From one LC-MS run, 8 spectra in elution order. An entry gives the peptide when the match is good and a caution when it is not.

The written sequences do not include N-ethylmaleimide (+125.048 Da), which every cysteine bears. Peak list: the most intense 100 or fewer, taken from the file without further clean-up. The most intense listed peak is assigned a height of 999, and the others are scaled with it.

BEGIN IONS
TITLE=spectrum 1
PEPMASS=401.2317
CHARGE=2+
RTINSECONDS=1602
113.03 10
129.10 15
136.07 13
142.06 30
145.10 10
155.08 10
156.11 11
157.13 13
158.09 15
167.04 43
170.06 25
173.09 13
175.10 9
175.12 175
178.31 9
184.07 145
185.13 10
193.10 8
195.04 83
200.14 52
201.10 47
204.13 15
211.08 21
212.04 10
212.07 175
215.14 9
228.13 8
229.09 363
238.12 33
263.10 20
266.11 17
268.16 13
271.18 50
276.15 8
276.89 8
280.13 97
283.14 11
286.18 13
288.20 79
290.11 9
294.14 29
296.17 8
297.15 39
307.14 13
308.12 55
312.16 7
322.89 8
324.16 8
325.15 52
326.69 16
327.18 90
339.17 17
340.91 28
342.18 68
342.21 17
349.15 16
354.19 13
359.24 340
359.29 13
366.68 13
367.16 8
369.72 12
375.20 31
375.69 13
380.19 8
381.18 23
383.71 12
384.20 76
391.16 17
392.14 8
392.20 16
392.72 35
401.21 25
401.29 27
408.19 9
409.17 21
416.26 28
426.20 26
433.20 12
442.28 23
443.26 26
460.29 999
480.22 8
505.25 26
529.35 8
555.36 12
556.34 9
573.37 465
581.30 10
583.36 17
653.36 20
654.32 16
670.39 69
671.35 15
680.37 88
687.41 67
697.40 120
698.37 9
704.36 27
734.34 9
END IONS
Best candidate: NNITAIR
Confidence in the match: 0.95
Other possibilities: none
Share of listed intensity explained: 66%
Precursor neutral mass: 800.449 Da
What each peak is:
y1 175.12
y2 288.20
y3 359.24
y4 460.29
y5 573.37
y6 687.41
b2 229.09
b3 342.18
y1-NH3 158.09
y2-NH3 271.18
y3-NH3 342.21
y4-H2O 442.28
y4-NH3 443.26
y5-H2O 555.36
y5-NH3 556.34
y6-NH3 670.39
b2-H2O 211.08
b2-NH3 212.07
b3-H2O 324.16
b3-NH3 325.15
b4-NH3 426.20
a2 201.10
precursor-NH3++ 392.72
int. TA-CO 145.10
int. TA-H2O 155.08
int. AI-CO 157.13
int. TA 173.09
int. AI 185.13
int. NI-CO 200.14
int. IT 215.14
int. NI 228.13
int. ITA-H2O 268.16
int. ITA 286.18

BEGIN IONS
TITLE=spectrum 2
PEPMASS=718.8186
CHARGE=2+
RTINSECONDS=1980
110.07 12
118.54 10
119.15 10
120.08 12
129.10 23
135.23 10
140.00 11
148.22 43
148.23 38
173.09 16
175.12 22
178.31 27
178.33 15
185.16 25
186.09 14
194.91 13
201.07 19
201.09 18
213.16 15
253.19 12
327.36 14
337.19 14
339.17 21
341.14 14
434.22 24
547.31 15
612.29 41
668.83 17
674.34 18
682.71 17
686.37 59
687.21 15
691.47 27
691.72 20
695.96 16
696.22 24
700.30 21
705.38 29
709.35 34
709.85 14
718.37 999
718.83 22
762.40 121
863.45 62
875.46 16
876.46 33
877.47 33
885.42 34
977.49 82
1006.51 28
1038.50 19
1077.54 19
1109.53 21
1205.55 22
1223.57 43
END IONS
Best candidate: SGSCNTGSALDTAK
Confidence in the match: 0.99
Other possibilities: none
Share of listed intensity explained: 16%
Species: Rhodotorula toruloides
Precursor neutral mass: 1435.623 Da
What each peak is:
y4 434.22
y5 547.31
y7 705.38
y8 762.40
y9 863.45
y10 977.49
y11 1205.55
y1-H2O 129.10

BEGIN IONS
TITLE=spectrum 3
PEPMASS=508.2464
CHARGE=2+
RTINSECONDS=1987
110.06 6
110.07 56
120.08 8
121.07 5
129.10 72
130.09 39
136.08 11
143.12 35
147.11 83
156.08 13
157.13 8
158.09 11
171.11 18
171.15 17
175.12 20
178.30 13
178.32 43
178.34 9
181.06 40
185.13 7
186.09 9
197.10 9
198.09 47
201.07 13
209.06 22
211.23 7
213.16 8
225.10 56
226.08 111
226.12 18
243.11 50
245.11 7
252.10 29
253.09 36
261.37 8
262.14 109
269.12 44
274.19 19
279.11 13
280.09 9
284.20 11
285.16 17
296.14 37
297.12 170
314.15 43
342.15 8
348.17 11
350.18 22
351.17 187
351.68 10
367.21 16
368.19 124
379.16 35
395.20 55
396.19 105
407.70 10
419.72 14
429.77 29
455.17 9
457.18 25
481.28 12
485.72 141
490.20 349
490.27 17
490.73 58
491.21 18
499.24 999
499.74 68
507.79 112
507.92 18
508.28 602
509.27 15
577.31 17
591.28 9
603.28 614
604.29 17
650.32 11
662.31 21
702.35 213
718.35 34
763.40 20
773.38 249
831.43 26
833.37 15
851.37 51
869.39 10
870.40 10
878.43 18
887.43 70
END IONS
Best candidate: QNLGEVCK
Confidence in the match: 0.50
Other possibilities: none
Precursor neutral mass: 1014.478 Da
What each peak is:
y1 147.11
y4 603.28
y6 773.38
y7 887.43
b2 243.11
y1-H2O 129.10
y1-NH3 130.09
y7-NH3 870.40
b2-H2O 225.10
b2-NH3 226.08
b4-H2O 395.20
b4-NH3 396.19
b7-H2O 851.37
precursor-H2O++ 499.24
precursor-NH3++ 499.74
int. LG-CO 143.12
int. LG 171.11
int. NLG 285.16
int. EVC 457.18
y4 iso1 604.29

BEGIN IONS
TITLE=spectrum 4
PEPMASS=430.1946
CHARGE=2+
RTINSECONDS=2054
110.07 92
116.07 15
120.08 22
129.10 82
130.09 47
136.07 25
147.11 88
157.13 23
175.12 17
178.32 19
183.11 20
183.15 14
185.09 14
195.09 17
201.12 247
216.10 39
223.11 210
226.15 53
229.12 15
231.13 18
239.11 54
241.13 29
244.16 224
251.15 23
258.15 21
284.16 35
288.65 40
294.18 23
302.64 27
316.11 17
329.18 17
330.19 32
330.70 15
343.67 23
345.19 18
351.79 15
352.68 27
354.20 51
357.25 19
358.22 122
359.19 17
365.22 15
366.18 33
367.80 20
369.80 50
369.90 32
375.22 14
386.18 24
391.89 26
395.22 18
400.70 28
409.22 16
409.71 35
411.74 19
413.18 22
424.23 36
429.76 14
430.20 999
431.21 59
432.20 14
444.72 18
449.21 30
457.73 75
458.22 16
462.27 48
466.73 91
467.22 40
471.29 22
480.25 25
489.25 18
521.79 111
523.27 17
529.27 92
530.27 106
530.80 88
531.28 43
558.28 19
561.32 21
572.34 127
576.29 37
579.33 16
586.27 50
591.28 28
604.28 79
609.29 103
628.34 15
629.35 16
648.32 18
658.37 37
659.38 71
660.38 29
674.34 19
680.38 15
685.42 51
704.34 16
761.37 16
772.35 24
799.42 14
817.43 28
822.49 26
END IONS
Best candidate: SYEDAFK
Confidence in the match: 0.95
Other possibilities: none
Share of listed intensity explained: 14%
Precursor neutral mass: 858.375 Da
What each peak is:
y1 147.11
y2 294.18
y3 365.22
y4 480.25
y5 609.29
y6 772.35
y1-H2O 129.10
y1-NH3 130.09
y5-H2O 591.28
a2 223.11
imm. F 120.08
imm. Y 136.07
Further peaks fit a co-eluting peptide: DLHTHITNLPK, charge 3, m/z 430.24; its peaks: b2 229.12, y2 244.16, y3 357.25, b3 366.18, b4 467.22, y4 471.29, y5 572.34, b5 604.28, y6 685.42, y7 822.49

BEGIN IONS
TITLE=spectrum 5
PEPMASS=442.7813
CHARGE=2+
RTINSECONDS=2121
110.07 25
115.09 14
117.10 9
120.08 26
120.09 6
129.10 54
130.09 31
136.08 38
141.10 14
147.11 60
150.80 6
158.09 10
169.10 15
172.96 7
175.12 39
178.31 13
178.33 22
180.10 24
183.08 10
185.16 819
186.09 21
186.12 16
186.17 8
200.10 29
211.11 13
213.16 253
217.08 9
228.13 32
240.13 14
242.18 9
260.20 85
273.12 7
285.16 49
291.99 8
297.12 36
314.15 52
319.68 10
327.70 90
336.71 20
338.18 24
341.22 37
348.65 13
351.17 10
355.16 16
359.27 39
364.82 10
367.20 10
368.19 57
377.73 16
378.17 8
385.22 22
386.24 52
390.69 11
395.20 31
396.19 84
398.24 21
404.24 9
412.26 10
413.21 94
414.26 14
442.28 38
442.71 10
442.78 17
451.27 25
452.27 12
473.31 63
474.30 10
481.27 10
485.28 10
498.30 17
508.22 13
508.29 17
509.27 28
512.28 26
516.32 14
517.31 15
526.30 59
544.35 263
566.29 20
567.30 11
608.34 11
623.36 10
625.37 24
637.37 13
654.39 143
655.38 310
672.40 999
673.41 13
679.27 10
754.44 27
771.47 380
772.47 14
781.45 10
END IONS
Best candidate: IVQANVLK
Confidence in the match: 0.98
Other possibilities: none
Share of listed intensity explained: 77%
Precursor neutral mass: 883.548 Da
What each peak is:
y1 147.11
y2 260.20
y3 359.27
y4 473.31
y5 544.35
y6 672.40
y6++ 336.71
y7 771.47
y7++ 386.24
b2 213.16
b3 341.22
b4 412.26
b5 526.30
b6 625.37
y1-H2O 129.10
y1-NH3 130.09
y6-NH3 655.38
y7-NH3 754.44
y7-NH3++ 377.73
b5-H2O 508.29
b5-NH3 509.27
b6-NH3 608.34
a2 185.16
a5 498.30
int. AN-CO 158.09
int. AN 186.09
int. QA 200.10
int. VQ 228.13
int. ANV 285.16
int. QAN 314.15
int. ANVL 398.24
int. VQAN 413.21
a2 iso1 186.17
y6 iso1 673.41
y7 iso1 772.47

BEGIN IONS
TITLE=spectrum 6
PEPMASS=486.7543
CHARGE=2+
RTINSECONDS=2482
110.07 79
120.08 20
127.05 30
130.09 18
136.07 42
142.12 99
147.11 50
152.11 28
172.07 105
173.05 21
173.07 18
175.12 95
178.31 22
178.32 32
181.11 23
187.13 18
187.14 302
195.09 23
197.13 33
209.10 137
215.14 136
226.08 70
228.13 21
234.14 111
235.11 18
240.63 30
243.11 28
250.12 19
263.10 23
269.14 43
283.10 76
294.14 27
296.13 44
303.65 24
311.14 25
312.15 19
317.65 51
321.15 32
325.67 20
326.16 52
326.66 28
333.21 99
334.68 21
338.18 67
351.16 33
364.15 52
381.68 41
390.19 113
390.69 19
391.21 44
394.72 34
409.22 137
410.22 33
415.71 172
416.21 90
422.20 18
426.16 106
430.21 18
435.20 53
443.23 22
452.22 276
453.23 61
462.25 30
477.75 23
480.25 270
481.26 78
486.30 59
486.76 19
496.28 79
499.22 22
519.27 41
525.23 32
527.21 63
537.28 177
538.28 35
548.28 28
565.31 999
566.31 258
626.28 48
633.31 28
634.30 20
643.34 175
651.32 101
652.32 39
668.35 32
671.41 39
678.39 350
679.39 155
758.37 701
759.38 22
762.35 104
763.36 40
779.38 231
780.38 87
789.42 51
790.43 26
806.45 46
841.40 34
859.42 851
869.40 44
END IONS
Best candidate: ITDFYVSK
Confidence in the match: 0.99
Other possibilities: none
Share of listed intensity explained: 33%
Precursor neutral mass: 971.494 Da
What each peak is:
y1 147.11
y2 234.14
y3 333.21
y4 496.28
y5 643.34
y6 758.37
y7 859.42
y7++ 430.21
b2 215.14
y1-NH3 130.09
y7-H2O 841.40
b2-H2O 197.13
b3-H2O 312.15
a2 187.14
precursor-H2O++ 477.75
precursor++ 486.76
int. TDF 364.15
int. DFY 426.16
int. DFYV 525.23
int. TDFY 527.21
imm. F 120.08
imm. Y 136.07
Further peaks fit a co-eluting peptide: HASLAGNQIINYR, charge 3, m/z 486.26; its peaks: y1 175.12, b2 209.10, b3 296.13, y2 338.18, b4 409.22, y3 452.22, b5 480.25, b6 537.28, y4 565.31, b7 651.32, y5 678.39, b8 779.38, y6 806.45

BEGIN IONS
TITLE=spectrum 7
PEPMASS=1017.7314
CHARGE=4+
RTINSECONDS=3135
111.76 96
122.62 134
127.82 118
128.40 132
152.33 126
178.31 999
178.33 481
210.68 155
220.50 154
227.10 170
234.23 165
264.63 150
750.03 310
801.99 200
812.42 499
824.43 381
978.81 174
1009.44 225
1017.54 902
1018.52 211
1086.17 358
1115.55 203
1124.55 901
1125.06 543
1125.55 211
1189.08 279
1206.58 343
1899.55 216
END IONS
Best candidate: LPSASEVQPPEAPEMQEPTETQEEPAVARDPPAHTSSK
Confidence in the match: 0.60
Other possibilities: none
Precursor neutral mass: 4066.896 Da
What each peak is:
y8 824.43
y21++ 1124.55
y21+++ 750.03
y22++ 1189.08
y30+++ 1086.17
b8 812.42
b12 1206.58
y21-H2O++ 1115.55
int. PE 227.10
y21++ iso1 1125.06
y21++ iso2 1125.55

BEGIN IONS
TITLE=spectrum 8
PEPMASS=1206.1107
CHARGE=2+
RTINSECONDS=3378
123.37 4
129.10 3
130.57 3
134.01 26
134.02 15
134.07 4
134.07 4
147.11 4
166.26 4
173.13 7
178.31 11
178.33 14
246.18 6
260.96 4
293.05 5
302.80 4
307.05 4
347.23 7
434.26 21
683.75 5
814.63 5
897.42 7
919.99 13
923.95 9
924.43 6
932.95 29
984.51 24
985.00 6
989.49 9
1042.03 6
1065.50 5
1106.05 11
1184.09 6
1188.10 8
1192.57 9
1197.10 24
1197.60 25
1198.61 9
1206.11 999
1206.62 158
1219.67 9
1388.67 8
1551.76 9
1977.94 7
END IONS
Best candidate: none found
Precursor neutral mass: 2410.207 Da

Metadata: The study covers Yarrowia lipolytica and Rhodotorula toruloides. Experimental condition: strain: IFO0880; material: cells; method: label-free data-dependent acquisition, Orbitrap Fusion Lumos. Proteolysis: trypsin. For these spectra the fragmentation method was HCD.